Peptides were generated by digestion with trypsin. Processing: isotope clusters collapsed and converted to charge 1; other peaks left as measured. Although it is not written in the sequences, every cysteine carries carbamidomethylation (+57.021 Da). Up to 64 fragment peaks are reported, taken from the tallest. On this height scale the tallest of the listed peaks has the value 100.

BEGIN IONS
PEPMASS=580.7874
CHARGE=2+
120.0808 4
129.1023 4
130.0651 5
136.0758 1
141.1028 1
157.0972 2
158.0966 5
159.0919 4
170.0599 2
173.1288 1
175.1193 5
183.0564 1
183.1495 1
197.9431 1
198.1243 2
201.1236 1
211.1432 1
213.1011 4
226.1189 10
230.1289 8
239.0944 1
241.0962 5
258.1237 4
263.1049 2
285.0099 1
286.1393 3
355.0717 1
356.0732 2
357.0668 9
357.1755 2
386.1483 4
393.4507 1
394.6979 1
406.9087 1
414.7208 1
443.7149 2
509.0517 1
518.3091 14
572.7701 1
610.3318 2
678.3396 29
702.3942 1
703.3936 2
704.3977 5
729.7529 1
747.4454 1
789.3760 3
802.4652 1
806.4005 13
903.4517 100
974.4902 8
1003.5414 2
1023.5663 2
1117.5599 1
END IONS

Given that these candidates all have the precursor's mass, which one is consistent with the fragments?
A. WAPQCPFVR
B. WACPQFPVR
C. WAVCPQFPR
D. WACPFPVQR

A, which is WAPQCPFVR. b and y ions with a match: 7 for A, 5 for B, 4 for C and 4 for D.

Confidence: almost certain
Peak identities: Imm-F = 120.08, Imm-W = 159.09, y1 = 175.12, int. PQ-CO = 198.12, int. PQ = 226.12, a2 = 230.13, b2 = 258.12, int. PQC = 386.15, y7-NH3++ = 443.71, y4 = 518.31, y5 = 678.34, y6-NH3 = 789.38, y6 = 806.40, y7 = 903.45, y8 = 974.49